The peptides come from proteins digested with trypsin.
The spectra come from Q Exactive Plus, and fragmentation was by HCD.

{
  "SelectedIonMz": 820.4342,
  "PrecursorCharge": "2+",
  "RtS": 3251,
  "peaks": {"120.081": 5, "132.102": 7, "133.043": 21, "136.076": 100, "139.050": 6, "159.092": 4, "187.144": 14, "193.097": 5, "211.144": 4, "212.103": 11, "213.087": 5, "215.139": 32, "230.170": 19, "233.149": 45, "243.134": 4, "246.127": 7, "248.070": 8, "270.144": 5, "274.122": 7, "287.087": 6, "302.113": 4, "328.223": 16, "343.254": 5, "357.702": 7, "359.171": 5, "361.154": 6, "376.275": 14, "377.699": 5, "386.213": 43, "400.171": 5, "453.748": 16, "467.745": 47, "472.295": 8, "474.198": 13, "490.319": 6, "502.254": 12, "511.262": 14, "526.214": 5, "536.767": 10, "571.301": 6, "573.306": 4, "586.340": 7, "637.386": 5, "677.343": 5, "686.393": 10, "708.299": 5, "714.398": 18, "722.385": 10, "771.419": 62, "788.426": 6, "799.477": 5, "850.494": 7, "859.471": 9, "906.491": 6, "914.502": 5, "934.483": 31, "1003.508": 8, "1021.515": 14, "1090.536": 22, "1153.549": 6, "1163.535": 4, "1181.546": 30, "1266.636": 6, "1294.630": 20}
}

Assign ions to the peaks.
[(132.102, "y1"), (233.149, "y2"), (343.254, "b1"), (472.295, "b2"), (586.340, "b3"), (714.398, "b4"), (771.419, "b5"), (934.483, "b6"), (1021.515, "b7"), (1181.546, "b8"), (1294.630, "b9"), (215.139, "y2-H2O"), (328.223, "y3-H2O"), (1003.508, "b7-H2O"), (1163.535, "b8-H2O"), (906.491, "a6"), (1153.549, "a8"), (1266.636, "a9"), (246.127, "int. C(+57.02)L-CO"), (248.070, "int. SC(+57.02)"), (274.122, "int. C(+57.02)L"), (361.154, "int. SC(+57.02)L"), (133.043, "C(cam) immonium"), (136.076, "Y immonium"), (230.170, "whole tag")]

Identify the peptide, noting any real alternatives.
(+229.16)-LENQGYSC(+57.02)LLTL (prob. 0.99)